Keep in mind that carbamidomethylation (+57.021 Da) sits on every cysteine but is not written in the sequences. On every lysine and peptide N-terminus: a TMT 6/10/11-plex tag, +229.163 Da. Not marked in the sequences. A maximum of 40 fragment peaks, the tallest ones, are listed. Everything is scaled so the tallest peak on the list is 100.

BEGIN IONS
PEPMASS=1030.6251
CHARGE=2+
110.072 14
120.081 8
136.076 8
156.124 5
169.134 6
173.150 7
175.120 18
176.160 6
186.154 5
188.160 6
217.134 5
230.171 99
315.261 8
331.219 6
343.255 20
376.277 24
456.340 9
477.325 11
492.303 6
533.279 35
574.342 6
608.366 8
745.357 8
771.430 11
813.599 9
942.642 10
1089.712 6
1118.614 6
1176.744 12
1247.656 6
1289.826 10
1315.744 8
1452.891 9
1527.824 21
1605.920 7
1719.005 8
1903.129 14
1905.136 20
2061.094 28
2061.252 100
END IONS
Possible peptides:
1. LIKEFSIYMTK (0.99)
Elemental formula: C89[13C]12H165N16[15N]3O23S
Calculated mass: 2059.2360 Da
Precursor mass error: -0.2 ppm
Matched intensity: 45%
Backbone bonds with an ion: 10 of 10
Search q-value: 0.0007
Source protein: Aspartate aminotransferase, mitochondrial (GOT2, P00505)
Organism: Homo sapiens
Precursor neutral mass: 2059.236 Da
Explained peaks: 376.277 y1+, 477.325 y2+, 608.366 y3+, 771.430 y4+, 1118.614 y7+, 1247.656 y8+, 343.255 b1+, 456.340 b2+, 813.599 b3+, 942.642 b4+, 1089.712 b5+, 1176.744 b6+, 1289.826 b7+, 1452.891 b8+, 315.261 a1+, 120.081 Imm-F, 136.076 Imm-Y, 230.171 intact tag

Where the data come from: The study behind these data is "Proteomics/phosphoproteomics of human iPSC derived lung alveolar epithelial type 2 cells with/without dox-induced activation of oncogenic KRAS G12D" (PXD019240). Source species: Homo sapiens. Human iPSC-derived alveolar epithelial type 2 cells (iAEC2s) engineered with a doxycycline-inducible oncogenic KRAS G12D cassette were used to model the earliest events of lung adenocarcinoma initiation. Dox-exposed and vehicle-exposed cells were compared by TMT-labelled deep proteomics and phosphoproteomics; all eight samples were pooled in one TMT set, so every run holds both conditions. Conditions of this sample: strain: iPSC line with NKX2-1 GFP and SFTPC tdTomato reporters; material: iPSC-derived alveolar epithelial type 2 cells; genotype: doxycycline-inducible KRAS G12D in AAVS1; extract: whole proteome; tmt mix: doxycycline vs vehicle. The protease used was trypsin. Measurements were performed with Q Exactive HF-X as the instrument. Where isotope peaks gave a fragment's charge, it was converted to its singly charged m/z.